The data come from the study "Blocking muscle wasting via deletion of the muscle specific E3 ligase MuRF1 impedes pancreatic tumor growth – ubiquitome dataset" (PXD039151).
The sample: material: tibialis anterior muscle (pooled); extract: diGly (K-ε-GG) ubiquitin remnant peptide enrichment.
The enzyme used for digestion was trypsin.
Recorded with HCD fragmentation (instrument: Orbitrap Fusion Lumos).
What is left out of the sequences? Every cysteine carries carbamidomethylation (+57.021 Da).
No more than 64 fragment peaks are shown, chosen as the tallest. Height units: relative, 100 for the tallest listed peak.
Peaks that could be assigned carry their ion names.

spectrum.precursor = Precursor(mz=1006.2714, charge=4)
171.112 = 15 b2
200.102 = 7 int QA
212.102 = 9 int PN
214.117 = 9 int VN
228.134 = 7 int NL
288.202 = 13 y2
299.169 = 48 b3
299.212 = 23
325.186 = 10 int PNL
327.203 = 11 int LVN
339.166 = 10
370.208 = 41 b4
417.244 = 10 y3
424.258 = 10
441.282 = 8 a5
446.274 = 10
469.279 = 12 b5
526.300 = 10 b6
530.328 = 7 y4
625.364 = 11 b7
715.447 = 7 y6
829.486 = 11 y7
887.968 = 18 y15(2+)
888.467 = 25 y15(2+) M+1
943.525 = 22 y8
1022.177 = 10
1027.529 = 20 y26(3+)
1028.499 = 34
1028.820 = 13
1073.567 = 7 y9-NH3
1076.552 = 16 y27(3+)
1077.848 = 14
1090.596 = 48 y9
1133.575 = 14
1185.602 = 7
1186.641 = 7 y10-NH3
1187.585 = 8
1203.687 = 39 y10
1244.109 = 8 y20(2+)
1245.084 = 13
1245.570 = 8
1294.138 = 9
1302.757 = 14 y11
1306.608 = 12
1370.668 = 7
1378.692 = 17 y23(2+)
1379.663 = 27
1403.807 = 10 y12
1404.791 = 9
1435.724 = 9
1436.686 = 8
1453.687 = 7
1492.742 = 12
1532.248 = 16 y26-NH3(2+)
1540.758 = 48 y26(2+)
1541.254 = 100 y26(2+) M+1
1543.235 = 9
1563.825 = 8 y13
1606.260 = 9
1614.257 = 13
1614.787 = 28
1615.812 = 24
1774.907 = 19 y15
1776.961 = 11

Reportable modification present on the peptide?
Modifications to report: none.

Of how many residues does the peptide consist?
Its length is 36 residues.

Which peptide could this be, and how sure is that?
1) GLQAVGVGIFPNLGLVNHDCWPNCTVIFNNGKIELR	0.99